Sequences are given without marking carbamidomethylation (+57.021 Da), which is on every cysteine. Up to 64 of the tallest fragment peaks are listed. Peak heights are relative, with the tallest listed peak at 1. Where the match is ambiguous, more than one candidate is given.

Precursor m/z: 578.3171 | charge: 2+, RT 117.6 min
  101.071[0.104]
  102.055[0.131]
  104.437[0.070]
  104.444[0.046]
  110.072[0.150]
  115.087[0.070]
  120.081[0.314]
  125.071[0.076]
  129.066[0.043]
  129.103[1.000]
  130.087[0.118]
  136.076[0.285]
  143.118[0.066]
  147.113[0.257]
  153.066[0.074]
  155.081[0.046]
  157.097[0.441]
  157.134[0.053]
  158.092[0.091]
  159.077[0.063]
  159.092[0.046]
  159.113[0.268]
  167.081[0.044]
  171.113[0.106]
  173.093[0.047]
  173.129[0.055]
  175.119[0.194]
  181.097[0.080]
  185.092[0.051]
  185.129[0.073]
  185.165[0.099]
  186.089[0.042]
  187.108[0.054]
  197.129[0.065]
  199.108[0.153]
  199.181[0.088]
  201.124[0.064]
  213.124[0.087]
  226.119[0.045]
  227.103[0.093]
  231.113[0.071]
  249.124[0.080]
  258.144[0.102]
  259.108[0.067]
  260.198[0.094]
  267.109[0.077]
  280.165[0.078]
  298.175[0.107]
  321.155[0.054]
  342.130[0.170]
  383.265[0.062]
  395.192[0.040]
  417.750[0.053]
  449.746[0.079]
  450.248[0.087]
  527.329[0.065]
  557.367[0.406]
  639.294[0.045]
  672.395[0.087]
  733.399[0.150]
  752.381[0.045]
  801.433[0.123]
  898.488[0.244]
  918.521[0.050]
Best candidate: GVTPEDPSLLK - 99%
Elemental formula: C51H86N12O18 | Calculated monoisotopic mass: 1154.6183 Da | Mass error: +1.2 ppm | Intensity explained: 46% | Bonds covered: 7 of 10 | Source protein: TRAP transporter solute receptor, DctP family (L490_2091, A0ABR4RA09) | Organism: Bordetella bronchiseptica | Measured neutral mass: 1154.620 Da | Stretches of unproven order: G1-V2, P7-L9
Explained peaks:
ion	m/z
a_2	129.103
b_2	157.097
y_5	557.367
y_1	147.113
y_8	898.488
int. PED	342.130
Imm-E	102.055
y_7	801.433
y_1-NH3	130.087
int. VTP	298.175
b_3	258.144
y_2	260.198
y_6	672.395
y_8 2+ 13C	450.248
y_8 2+	449.746
int. VTP-H2O	280.165
int. PEDPSL	639.294

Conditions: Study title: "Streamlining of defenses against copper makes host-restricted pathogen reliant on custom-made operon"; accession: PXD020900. Origin (species): Bordetella bronchiseptica. Experimental condition: material: cells; medium: Stainer-Scholte medium. Proteins were cut into peptides with trypsin. Measured on Q Exactive.